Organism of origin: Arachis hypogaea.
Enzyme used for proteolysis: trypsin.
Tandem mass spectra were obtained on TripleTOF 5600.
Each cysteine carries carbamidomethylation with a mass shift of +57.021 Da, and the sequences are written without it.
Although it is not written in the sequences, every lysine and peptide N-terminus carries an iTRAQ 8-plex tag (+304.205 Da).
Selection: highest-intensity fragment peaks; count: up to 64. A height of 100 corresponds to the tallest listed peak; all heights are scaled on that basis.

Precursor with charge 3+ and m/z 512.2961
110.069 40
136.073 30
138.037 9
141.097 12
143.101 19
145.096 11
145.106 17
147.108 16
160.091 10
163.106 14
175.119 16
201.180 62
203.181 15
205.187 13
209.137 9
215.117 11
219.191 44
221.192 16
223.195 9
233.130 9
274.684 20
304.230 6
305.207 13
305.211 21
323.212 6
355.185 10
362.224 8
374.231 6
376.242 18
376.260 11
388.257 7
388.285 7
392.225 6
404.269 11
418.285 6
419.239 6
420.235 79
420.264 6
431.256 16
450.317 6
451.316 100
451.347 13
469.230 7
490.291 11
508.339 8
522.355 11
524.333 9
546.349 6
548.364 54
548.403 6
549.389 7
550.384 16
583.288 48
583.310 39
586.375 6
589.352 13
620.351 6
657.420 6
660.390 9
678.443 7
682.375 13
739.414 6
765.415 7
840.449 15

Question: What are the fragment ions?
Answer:
* 451.316 = y1 +K
* 548.364 = y2 +P
* 274.684 = y2^2+
* 420.235 = b1 +D
* 583.310 = b2 +Y
* 682.375 = b3 +V
* 840.449 = b5 +TG
* 765.415 = b4-H2O
* 136.073 = immonium Y
* 305.211 = tag ion

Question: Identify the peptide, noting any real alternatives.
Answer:
#1 DYVTGFPK: 99%

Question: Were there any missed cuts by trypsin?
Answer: None present.

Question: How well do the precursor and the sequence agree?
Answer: By calculation the m/z is 512.2957, which means an error of +0.8 ppm.